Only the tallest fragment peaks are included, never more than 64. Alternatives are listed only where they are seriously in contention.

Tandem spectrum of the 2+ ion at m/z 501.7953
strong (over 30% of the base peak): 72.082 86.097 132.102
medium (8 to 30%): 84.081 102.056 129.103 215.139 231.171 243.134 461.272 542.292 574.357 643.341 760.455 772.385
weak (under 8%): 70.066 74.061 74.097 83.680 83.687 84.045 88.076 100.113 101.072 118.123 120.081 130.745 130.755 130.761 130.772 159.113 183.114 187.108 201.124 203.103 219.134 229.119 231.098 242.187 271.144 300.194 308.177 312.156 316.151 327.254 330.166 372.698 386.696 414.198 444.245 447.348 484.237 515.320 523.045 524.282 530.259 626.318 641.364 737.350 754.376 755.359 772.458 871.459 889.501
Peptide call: IESVIKSNL
Certainty: 0.99
Alternative assignments: none found
PTMs: none
Monoisotopic mass: 1001.5757 Da
Mass error: +0.3 ppm
Share of listed intensity explained: 61%
Species: Homo sapiens
Precursor neutral mass: 1001.576 Da
Order not shown by the fragments: K6-N8
Peaks accounted for: 72.082 imm V | 84.045 imm E-H2O | 84.081 imm K-NH3 | 86.097 imm L/I | 102.056 imm E | 132.102 y1 | 159.113 internal SV-CO | 187.108 internal SV | 215.139 a2 | 229.119 y2-NH3 | 242.187 internal IK | 243.134 b2 | 300.194 internal SVI | 312.156 b3-H2O | 316.151 y3-NH3 | 330.166 b3 | 444.245 y4-NH3 | 461.272 y4 | 574.357 y5 | 760.455 y7 | 889.501 y8

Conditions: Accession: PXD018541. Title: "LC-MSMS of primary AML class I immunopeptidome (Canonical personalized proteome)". Sample origin: Homo sapiens. The sample: material: leukemic blasts; clinical group: acute myeloid leukemia; extract: MHC class I peptides. No protease digestion was performed before the peptides were measured. Instrument used: Q Exactive HF.